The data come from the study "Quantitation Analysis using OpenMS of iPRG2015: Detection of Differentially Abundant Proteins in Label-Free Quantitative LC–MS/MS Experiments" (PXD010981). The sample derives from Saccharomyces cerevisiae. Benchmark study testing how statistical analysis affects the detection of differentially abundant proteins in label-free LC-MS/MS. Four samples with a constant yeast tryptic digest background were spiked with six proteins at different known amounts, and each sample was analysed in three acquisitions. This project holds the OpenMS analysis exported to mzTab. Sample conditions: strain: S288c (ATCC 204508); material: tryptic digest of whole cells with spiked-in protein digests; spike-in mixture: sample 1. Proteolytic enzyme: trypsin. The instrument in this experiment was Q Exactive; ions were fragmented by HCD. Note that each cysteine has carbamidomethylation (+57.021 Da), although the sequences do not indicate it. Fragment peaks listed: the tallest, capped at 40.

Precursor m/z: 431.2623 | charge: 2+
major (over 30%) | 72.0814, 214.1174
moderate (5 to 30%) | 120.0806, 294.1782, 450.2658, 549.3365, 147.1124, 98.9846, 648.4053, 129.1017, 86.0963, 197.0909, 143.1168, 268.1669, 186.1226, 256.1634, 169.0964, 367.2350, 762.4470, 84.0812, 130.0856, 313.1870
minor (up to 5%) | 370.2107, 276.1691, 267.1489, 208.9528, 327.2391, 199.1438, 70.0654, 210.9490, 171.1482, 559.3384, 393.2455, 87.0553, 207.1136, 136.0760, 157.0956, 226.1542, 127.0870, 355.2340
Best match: VNVVGVFK
Estimated confidence: almost certain
Other possibilities: nothing close
Mods: none | Formula: C41H68N10O10 | Cleavages seen: 7 of 7 | Organism: Saccharomyces cerevisiae | Residues the ladder does not order: none
Fragment annotation: 72.0814 V immonium, 84.0812 K-NH3 immonium, 87.0553 N immonium, 120.0806 F immonium, 129.1017 y1-H2O, 130.0856 y1-NH3, 147.1124 y1, 157.0956 internal-VG, 171.1482 internal-VV-CO, 186.1226 a2, 197.0909 b2-NH3, 199.1438 internal-VV, 214.1174 b2, 256.1634 internal-VVG, 276.1691 y2-H2O, 294.1782 y2, 313.1870 b3, 355.2340 internal-VVGV, 393.2455 y3, 450.2658 y4, 549.3365 y5, 648.4053 y6, 762.4470 y7